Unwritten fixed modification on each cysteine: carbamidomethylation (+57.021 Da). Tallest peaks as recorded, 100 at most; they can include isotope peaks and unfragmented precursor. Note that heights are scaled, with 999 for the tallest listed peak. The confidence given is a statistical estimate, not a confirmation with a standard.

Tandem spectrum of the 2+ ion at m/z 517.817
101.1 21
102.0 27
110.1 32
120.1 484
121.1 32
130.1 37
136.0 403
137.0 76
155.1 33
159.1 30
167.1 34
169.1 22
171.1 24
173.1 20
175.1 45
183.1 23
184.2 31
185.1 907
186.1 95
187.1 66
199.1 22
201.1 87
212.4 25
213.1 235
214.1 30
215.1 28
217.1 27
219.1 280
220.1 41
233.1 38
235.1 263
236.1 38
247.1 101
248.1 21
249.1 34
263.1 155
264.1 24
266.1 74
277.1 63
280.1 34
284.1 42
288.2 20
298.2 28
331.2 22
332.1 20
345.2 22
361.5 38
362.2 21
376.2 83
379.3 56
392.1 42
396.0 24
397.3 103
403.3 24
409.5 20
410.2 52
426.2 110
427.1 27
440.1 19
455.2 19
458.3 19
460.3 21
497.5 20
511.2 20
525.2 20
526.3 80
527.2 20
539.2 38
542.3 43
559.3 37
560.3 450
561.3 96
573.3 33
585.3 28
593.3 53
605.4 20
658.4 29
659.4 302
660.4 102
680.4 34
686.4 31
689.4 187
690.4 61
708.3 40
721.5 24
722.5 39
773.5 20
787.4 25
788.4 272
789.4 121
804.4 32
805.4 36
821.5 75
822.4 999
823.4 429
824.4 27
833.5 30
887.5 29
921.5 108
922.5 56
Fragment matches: 136.0 imm(Y), 167.1 y1-H2O+, 185.1 y1+ or a2+, 213.1 b2+, 284.1 y2+, 376.2 b3+, 379.3 y3-H2O+, 397.3 y3+, 560.3 y4+, 561.3 y4+ isotope, 659.4 y5+, 660.4 y5+ isotope, 805.4 y6-NH3+, 822.4 y6+, 823.4 y6+ isotope, 921.5 y7+, 922.5 y7+ isotope
Possible identities: {"LVYVYLVR(+10.01)": "99%"}
PTMs: a heavy SILAC label on R8
Molecular formula: C45[13C]6H81N7[15N]4O11
Order not shown by the fragments: V7-R8

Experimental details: In terms of species, the sample is from Homo sapiens. Source instrument: Orbitrap Fusion. Fragment m/z values are accurate only to about 0.5.